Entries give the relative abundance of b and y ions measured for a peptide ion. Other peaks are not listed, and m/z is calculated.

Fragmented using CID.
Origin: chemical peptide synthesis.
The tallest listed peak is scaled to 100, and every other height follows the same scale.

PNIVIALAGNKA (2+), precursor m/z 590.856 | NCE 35
212.103	33	b_2
218.150	3	y_2
325.187	59	b_3
332.193	3	y_3
379.232	14	y_8++
389.214	27	y_4
424.255	50	b_4
460.251	42	y_5
485.308	5	y_10++
537.340	57	b_5
542.330	1	y_11++
546.332	29	b_11++
573.336	50	y_6
608.377	38	b_6
644.373	67	y_7
721.461	55	b_7
757.457	100	y_8
792.498	33	b_8
849.519	4	b_9
856.525	81	y_9
963.562	10	b_10
969.609	36	y_10
1083.652	7	y_11

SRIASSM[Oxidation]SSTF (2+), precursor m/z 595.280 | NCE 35
244.140	14	b_2
258.150	14	b_5++
267.134	36	y_2
354.166	6	y_3
357.224	28	b_3
375.184	31	b_7++
418.700	6	b_8++
428.262	61	b_4
441.198	17	y_4
462.216	11	b_9++
512.740	100	b_10++
515.294	28	b_5
551.763	11	y_10++
588.233	6	y_5
602.326	8	b_6
675.265	17	y_6
749.361	44	b_7
762.297	31	y_7
833.335	50	y_8
836.393	33	b_8
923.425	64	b_9
946.419	11	y_9
1024.473	39	b_10

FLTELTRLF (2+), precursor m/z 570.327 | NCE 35
166.086	13	y_1
261.160	23	b_2
279.170	19	y_2
362.207	10	b_3
431.245	34	b_7++
435.271	24	y_3
440.250	15	y_7++
487.787	100	b_8++
491.250	12	b_4
496.792	7	y_8++
536.319	32	y_4
604.334	12	b_5
649.403	26	y_5
705.382	8	b_6
778.446	14	y_6
861.483	45	b_7
879.493	65	y_7
974.567	44	b_8
992.578	2	y_8

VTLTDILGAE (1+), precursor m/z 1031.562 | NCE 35
389.203	2	y_4
415.255	1	b_4
502.287	5	y_5
530.282	4	b_5
617.314	2	y_6
643.366	24	b_6
718.362	3	y_7
756.450	34	b_7
813.472	24	b_8
831.446	4	y_8
884.509	100	b_9